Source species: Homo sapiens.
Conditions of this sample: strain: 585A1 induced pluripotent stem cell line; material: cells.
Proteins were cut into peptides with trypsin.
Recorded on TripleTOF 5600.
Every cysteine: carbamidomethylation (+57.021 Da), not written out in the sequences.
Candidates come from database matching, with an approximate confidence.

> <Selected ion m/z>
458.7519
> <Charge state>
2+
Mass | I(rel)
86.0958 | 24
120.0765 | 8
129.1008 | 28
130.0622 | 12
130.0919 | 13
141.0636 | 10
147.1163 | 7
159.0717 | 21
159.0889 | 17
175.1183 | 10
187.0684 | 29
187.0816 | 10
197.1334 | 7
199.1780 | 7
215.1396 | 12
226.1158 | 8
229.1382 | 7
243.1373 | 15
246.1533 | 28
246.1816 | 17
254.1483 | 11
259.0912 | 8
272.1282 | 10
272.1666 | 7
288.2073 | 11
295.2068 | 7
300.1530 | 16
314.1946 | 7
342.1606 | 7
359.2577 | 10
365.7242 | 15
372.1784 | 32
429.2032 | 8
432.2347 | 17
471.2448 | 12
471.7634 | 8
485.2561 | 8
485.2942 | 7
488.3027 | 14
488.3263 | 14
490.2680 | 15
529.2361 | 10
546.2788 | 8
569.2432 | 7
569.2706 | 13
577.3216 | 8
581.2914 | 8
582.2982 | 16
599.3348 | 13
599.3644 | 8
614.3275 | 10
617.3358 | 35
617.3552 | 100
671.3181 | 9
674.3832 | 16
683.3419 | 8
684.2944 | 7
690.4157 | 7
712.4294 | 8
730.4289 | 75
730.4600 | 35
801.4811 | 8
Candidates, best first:
* DAIEELVK, probability 98%
PTMs: none | Calculated mass: 915.4913 Da | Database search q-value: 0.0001 | From protein: Double-strand break repair protein MRE11 (MRE11, P49959) | Protein's organism: Homo sapiens | Neutral mass: 915.489 Da
Peak labels: imm L/I = 86.0958 | y1-H2O = 129.1008 | b2 = 187.0684 | y2 = 246.1816 | b3 = 300.1530 | y6++ = 365.7242 | int(IEE) = 372.1784 | b4 = 429.2032 | int(EELV) = 471.2448 | int(IEEL) = 485.2561 | y4 = 488.3027 | y5-H2O = 599.3348 | y5 = 617.3552 | b6 = 671.3181 | y6-H2O = 712.4294 | y6 = 730.4289 | y7 = 801.4811